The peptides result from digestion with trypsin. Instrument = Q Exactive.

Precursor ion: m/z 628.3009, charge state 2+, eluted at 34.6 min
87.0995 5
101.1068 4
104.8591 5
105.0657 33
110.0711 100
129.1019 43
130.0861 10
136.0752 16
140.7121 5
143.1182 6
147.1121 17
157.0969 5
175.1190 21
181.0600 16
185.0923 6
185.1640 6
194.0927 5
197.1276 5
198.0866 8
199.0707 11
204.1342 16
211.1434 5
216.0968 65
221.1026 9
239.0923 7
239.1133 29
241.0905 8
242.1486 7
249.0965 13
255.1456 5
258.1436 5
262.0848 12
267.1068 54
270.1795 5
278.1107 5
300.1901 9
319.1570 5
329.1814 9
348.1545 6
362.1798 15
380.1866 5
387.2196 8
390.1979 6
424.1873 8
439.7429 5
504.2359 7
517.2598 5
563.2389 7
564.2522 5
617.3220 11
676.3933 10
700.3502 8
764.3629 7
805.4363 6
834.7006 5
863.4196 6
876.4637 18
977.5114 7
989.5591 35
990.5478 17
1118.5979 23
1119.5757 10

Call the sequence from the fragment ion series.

The uncharged mass of the precursor at m/z 628.3009 (2+) is 1254.587 Da.

Starting from water plus a proton (19.018), the y series reads from the C-terminus:
y1 147.1121: +128.0943 = K
y2 204.1342: +57.0221 = G
y3 319.1570: +115.0228 = D
y4 390.1979: +71.0409 = A
y5 504.2359: +114.0380 = N
y6 617.3220: +113.0861 = L/I
y7 764.3629: +147.0409 = M(+15.99)
How far from the last y ion to MH+? 491.23 = a gap (residues unknown)

Here is the b series, read from the N-terminus and starting from a proton (1.007):
b2 216.0968: +215.0895 = maybe N + T, or Q + S; order not shown
b3 329.1814: +113.0846 = L/I

Across the two ladders, b 329.1814 to the complement of y 764.3629: 163.06 = Y

What the steps support is (215.0895 Da)LYM[+15.9949]LNADGK; they leave the rest open. Leu and Ile weigh the same, so both are written L.

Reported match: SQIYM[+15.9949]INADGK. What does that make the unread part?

215.0895: SQ, 215.091 by calculation
Whole peptide: calculated 1254.591 Da, measured 1254.587.

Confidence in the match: 99%
Matched peaks: K immonium 101.1068, y1-H2O 129.1019, y1-NH3 130.0861, Y immonium 136.0752, y1 147.1121, b2-H2O 198.0866, b2-NH3 199.0707, y2 204.1342, b2 216.0968, y3 319.1570, b3 329.1814, y4 390.1979, internal-IYM[+15.9949] 424.1873, y5 504.2359, y6 617.3220, y7 764.3629, y8-CH4SO 863.4196
Apparently also in the isolation window: HELAEIVSTTR, 2+, precursor 628.33. Ions: y1 175.1190, b2 267.1068, y6 676.3933, y7 805.4363, y9 989.5591, y10 1118.5979